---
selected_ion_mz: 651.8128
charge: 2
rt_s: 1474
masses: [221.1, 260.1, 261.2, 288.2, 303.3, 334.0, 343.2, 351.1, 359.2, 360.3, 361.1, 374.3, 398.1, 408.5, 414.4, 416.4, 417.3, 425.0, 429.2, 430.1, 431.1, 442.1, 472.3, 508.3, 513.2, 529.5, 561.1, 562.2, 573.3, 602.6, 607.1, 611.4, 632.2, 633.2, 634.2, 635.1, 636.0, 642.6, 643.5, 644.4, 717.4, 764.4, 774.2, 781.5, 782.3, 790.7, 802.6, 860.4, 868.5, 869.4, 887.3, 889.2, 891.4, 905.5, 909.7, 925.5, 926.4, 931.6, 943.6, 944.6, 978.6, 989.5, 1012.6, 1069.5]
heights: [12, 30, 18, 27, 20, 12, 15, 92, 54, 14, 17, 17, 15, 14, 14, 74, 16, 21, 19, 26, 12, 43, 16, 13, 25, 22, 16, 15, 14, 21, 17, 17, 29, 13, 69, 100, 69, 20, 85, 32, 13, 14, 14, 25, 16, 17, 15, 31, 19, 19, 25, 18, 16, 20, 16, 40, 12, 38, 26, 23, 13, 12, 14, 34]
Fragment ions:
- y2+ +RK, 303.3
- y3+ +I, 416.4
- y4+ +I, 529.5
- y5+ +N, 643.5
- y7+ +DF, 905.5
- y9++ +C[Trioxidation]M[Oxidation], 602.6
- b3+ +VC[Trioxidation]M[Oxidation], 398.1
- b4+ +D, 513.2
- b7+ +FNI, 887.3
- b7-H2O+, 869.4
- y3+ iso1, 417.3
- y5+ iso1, 644.4
Likeliest peptide: VC[Trioxidation]M[Oxidation]DFNIIRK, 0.90
Chemical formula: C54H91N15O18S2
Theoretical neutral mass: 1301.6108 Da
Mass error: +0.2 ppm
Source protein: Isoleucine--tRNA ligase, cytoplasmic (IARS1, P41252)
Residues: 335-344
Taxon: Homo sapiens
Residues the ladder does not order: C2-M3, R9-K10

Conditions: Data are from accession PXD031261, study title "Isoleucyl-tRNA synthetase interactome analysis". Sample origin: Homo sapiens. Sample conditions: strain: HEK293T; material: cells; extract: anti-Flag affinity purification eluate, in-gel tryptic digest. The sample was digested using trypsin. Peptides were fragmented with CID and the spectra were recorded on Orbitrap Fusion Lumos. Fragment masses are of low resolution, good to about 0.5 m/z.